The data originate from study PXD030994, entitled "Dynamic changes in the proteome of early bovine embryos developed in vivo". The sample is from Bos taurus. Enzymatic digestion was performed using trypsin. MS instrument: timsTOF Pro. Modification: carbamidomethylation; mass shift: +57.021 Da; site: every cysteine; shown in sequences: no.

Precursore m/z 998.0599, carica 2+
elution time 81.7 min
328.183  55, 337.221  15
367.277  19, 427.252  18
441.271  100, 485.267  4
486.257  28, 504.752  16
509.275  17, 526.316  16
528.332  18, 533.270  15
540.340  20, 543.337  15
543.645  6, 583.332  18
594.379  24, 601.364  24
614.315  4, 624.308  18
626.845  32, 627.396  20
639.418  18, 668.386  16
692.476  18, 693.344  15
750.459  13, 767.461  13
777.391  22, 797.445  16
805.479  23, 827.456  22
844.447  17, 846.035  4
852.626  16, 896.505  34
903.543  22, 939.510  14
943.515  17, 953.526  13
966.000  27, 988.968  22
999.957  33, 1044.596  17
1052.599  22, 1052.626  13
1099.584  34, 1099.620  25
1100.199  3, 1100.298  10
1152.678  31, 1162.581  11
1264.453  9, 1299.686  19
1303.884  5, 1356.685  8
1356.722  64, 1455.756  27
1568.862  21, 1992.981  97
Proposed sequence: VDLVIVGAEGVVENGGIINK - 99%
Modifications: none
Chemical formula: C88H151N23O29
Calculated mass: 1994.1048 Da
Explained intensity: 38%
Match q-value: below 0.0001
Organism: Bos taurus
Observed mass: 1994.105 Da
Order taken from the database: V1-L3, E13-N14, G15-K20
Assignments: 328.183 (b3+) | 427.252 (b4+) | 441.271 (int(DLVI)) | 540.340 (b5+) | 601.364 (y6+) | 767.461 (b8+) | 844.447 (y8+) | 896.505 (b9+) | 939.510 (y19-H2O++) | 943.515 (y9+) | 953.526 (b10+) | 1052.599 (b11+) | 1099.620 (y11+) | 1299.686 (y13+) | 1356.722 (y14+) | 1455.756 (y15+) | 1568.862 (y16+)